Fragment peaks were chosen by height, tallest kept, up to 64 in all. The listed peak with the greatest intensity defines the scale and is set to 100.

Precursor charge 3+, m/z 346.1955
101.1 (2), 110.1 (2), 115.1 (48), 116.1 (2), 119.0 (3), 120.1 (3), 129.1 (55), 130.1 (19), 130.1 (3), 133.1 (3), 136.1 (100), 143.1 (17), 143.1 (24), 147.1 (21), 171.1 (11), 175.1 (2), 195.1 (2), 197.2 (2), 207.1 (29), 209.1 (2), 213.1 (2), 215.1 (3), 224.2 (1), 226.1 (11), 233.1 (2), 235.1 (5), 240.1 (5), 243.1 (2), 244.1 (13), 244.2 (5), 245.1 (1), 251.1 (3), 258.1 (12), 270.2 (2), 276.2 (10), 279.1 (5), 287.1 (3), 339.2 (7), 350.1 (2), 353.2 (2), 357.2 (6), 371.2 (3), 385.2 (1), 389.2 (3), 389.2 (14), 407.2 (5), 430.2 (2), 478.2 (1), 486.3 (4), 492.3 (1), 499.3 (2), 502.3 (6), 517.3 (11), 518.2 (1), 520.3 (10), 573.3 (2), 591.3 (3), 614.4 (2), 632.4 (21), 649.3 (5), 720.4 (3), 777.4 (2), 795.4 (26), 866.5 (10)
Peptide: VAAYDKLEK [0.90]; else GAEYVASVLK [0.05]
Calculated monoisotopic mass: 1035.5601 Da
Cleavages seen: 7 of 8
Measured neutral mass: 1035.565 Da
Matched peaks for the leading candidate:
y1-H2O	129.1
imm(Y)	136.1
a2	143.1
y1	147.1
b2	171.1
y2-H2O	258.1
y2	276.2
y3-H2O	371.2
y3	389.2
b5-H2O	502.3
y4	517.3
y4 13C	518.2
b5	520.3
y5-H2O	614.4
y5	632.4
y6	795.4
y7	866.5

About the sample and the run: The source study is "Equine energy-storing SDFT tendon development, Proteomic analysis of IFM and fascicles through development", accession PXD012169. The material is from Equus caballus. Recorded for this sample: material: superficial digital flexor tendon interfascicular matrix; time: 0 days (not weight-bearing). The peptides result from digestion with trypsin. Spectra from Q Exactive. Fragments were measured at unit resolution, so match them within 0.5 m/z.